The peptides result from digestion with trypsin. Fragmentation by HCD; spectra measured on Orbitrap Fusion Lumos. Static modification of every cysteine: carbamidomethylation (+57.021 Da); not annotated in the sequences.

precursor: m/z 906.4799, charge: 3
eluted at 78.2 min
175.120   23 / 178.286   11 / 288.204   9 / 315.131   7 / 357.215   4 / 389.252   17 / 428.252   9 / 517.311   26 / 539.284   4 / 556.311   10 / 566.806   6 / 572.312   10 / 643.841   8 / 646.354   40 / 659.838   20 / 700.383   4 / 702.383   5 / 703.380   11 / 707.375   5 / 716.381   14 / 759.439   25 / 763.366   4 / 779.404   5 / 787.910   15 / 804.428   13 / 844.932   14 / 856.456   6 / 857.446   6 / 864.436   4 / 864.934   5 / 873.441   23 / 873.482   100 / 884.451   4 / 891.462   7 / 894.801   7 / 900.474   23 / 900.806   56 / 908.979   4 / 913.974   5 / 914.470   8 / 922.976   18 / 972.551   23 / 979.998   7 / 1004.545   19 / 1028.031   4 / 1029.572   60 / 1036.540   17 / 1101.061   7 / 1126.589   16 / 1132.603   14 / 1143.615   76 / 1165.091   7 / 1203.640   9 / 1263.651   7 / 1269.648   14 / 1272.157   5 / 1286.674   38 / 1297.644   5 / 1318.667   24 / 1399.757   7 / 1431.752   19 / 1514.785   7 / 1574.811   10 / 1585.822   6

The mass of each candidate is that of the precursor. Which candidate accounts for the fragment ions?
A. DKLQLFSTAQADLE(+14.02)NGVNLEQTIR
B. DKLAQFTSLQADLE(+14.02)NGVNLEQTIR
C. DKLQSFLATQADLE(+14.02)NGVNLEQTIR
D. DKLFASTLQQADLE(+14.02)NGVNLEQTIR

DKLAQFTSLQADLE(+14.02)NGVNLEQTIR, listed as B. Looking at matched b and y ions, we get 37 for A, 42 for B, 37 for C and 37 for D.

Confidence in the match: 90%
Explained peaks: y1 (175.12), y2 (288.20), QAD internal (315.13), b3 (357.22), y3 (389.25), b4 (428.25), y4 (517.31), b5-NH3 (539.28), b5 (556.31), b10++ (566.81), y10++ (572.31), y11++ (643.84), y5 (646.35), b12++ (659.84), y12++ (700.38), b6 (703.38), b13-H2O++ (707.38), b13++ (716.38), y6 (759.44), b14++ (787.91), b7 (804.43), b15++ (844.93), y7-NH3 (856.46), y15++ (857.45), b16-H2O++ (864.44), b16-NH3++ (864.93), b16++ (873.44), y7 (873.48), b8 (891.46), parent-H2O+++ (900.47), parent-NH3+++ (900.81), b17-NH3++ (914.47), b17++ (922.98), y8 (972.55), b18++ (980.00), b9 (1004.55), b19-NH3++ (1028.03), y9 (1029.57), b19++ (1036.54), b20++ (1101.06), y10-NH3 (1126.59), b10 (1132.60), y10 (1143.62), b21++ (1165.09), b11 (1203.64), b23-NH3++ (1263.65), y11-NH3 (1269.65), b23++ (1272.16), y11 (1286.67), b12 (1318.67), y12 (1399.76), b13 (1431.75), y13 (1514.79), b14 (1574.81), y14 (1585.82)